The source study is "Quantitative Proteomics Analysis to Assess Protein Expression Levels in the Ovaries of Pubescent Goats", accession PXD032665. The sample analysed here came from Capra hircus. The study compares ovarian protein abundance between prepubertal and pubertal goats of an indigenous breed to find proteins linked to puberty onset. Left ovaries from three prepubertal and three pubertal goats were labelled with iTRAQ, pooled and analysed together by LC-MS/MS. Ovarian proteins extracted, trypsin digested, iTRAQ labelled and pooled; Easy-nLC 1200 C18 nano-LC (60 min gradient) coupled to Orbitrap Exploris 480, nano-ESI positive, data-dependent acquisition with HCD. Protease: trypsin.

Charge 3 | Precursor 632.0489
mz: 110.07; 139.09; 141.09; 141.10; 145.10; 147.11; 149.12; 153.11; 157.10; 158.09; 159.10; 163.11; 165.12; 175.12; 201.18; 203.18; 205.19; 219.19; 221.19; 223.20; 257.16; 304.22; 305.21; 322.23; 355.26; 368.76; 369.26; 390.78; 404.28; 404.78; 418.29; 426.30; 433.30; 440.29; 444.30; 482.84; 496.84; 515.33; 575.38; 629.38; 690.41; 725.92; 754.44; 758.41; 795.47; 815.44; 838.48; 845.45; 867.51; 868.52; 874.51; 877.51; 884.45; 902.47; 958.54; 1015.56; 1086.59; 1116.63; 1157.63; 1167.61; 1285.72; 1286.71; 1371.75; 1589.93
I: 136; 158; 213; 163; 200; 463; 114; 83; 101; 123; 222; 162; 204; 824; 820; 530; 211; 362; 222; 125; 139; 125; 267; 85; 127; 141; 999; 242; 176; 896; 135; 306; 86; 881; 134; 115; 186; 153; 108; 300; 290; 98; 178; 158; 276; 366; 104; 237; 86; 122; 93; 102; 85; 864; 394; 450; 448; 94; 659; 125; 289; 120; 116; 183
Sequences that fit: {"[+304.2054]-K[+304.2054]AAISGENAGLVR": "secure, 99%"}
Monoisotopic mass: 1893.1257 Da
Precursor error: -0.4 ppm
Share of listed intensity explained: 48%
Bond coverage: 11 of 12
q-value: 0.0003
Order not shown by the fragments: L11-V12
Annotated peaks: 158.09: y1-NH3; 175.12: y1; 257.16: y2-NH3; 369.26: b1^2+; 404.78: b2^2+; 440.29: b3^2+; 444.30: y4; 496.84: b4^2+; 515.33: y5; 629.38: y6; 690.41: b8^2+; 725.92: b9^2+; 754.44: b10^2+; 758.41: y7; 815.44: y8; 884.45: y9-H2O; 902.47: y9; 1015.56: y10; 1086.59: y11; 1157.63: y12